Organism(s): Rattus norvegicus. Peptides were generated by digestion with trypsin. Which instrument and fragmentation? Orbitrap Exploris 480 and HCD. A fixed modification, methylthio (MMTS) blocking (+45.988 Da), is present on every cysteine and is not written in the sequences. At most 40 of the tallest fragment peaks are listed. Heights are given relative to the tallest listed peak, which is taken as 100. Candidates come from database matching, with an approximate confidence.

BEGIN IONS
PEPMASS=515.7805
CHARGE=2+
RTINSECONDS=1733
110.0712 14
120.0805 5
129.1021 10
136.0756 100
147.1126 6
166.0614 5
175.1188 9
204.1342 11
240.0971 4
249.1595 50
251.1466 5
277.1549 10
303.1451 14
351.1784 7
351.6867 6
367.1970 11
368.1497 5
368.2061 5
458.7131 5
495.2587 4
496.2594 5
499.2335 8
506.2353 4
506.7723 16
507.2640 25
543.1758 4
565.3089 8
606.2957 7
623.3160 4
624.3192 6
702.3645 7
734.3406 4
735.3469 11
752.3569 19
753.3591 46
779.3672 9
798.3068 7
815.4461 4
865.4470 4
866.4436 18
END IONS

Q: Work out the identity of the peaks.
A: 175.1188 y1 +R | 565.3089 y4 +NYL | 702.3645 y5 +H | 351.6867 y5++ | 815.4461 y6 +L | 506.7723 precursor-H2O++ | 507.2640 precursor-NH3++ | 110.0712 H immonium | 136.0756 Y immonium

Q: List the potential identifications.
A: QSLHNYLR 90%

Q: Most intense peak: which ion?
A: The peak at m/z 136.0756 belongs to Y immonium, i.e. the immonium ion of tyrosine.

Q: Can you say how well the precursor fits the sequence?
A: Theoretical m/z = 515.7751, thus error = +10.5 ppm.

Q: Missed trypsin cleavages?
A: None present.

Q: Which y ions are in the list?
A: y1, y4, y5 and y6.